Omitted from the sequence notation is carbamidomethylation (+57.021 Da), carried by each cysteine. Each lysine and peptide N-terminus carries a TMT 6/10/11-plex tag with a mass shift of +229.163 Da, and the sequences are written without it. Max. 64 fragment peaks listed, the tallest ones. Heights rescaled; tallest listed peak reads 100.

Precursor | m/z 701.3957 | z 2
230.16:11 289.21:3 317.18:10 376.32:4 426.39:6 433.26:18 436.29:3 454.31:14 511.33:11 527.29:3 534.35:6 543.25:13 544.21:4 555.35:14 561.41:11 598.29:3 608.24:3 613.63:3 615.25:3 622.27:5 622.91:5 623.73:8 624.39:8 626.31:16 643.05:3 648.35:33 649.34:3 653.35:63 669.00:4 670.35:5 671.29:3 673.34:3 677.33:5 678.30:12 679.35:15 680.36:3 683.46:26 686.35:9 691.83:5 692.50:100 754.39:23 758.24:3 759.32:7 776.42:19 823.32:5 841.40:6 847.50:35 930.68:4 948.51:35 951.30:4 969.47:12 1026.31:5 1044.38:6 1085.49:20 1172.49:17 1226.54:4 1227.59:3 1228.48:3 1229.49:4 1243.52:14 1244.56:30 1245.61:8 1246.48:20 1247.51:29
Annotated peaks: 376.32 = y1 +K, 433.26 = y2 +G, 561.41 = y3 +Q, 648.35 = y4 +S, 776.42 = y5 +Q, 847.50 = y6 +A, 948.51 = y7 +T, 1085.49 = y8 +H, 317.18 = b1 +S, 454.31 = b2 +H, 555.35 = b3 +T, 626.31 = b4 +A, 754.39 = b5 +Q, 841.40 = b6 +S, 969.47 = b7 +Q, 759.32 = y5-NH3, 436.29 = b2-H2O, 608.24 = b4-H2O, 823.32 = b6-H2O, 289.21 = a1, 426.39 = a2, 527.29 = a3, 598.29 = a4, 543.25 = y8^2 or y3-H2O, 692.50 = p-H2O^2, 649.34 = y4 13C
Possible peptides:
- SHTAQSQGK - 0.99
Mods: only the fixed ones; Elemental formula: C53[13C]8H102N16[15N]2O19; Calculated monoisotopic mass: 1400.7778 Da; Error: -0.7 ppm; Explained intensity: 53%; Bond coverage: 8 of 8; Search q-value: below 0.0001; Protein's organism: Mus musculus

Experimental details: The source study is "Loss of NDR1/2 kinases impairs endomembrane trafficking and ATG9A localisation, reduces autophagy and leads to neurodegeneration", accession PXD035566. The sample analysed here came from Mus musculus. Conditions of this sample: strain: C57BL/6J background; material: hippocampus; time: postnatal day 20; extract: total proteome (phospho-enrichment flow-through), high-pH reversed-phase fraction; tmt mix: 5 control and 5 Ndr1/2 double knockout hippocampi; fraction: high-pH fraction 4. The proteins underwent trypsin digestion. Instrument: Orbitrap Eclipse (fragmentation by CID). Low-resolution MS/MS; allow 0.5 m/z on fragment masses.